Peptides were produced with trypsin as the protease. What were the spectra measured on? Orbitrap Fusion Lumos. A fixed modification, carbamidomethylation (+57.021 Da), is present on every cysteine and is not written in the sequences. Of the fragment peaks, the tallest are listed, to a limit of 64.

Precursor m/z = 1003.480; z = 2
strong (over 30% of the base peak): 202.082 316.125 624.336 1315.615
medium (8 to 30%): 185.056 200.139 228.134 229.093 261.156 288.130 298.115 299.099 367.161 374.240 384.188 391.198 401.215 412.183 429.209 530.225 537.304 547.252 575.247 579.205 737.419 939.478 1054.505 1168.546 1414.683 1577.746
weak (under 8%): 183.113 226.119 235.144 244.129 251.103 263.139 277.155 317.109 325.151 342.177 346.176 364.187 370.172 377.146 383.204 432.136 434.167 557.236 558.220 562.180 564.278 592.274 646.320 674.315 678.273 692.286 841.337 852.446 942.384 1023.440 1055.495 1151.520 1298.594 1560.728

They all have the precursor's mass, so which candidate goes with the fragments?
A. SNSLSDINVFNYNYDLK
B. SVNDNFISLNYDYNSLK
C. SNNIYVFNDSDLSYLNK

C
Count the b and y ions that match: 1 for A, 2 for B and 16 for C.

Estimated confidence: secure
Fragment matches:
mz,ion
185.056,b2-NH3
200.139,int. NI-CO
202.082,b2
228.134,int. NI
229.093,int. NN
235.144,int. YV-CO
244.129,y2-NH3
251.103,int. SY
261.156,y2
263.139,int. YV
277.155,int. IY
288.130,a3
298.115,b3-H2O
299.099,b3-NH3
316.125,b3
317.109,int. NDS
342.177,int. NNI
346.176,int. LSY-H2O
364.187,int. LSY
374.240,y3
377.146,int. FND
391.198,int. NIY
401.215,a4
412.183,b4-NH3
429.209,b4
432.136,int. NDSD
537.304,y4
564.278,a5
575.247,b5-NH3
592.274,b5
624.336,y5
674.315,b6-NH3
737.419,y6
852.446,y7
939.478,y8
1054.505,y9
1151.520,y10-NH3
1168.546,y10
1298.594,y11-NH3
1315.615,y11
1414.683,y12
1560.728,y13-NH3
1577.746,y13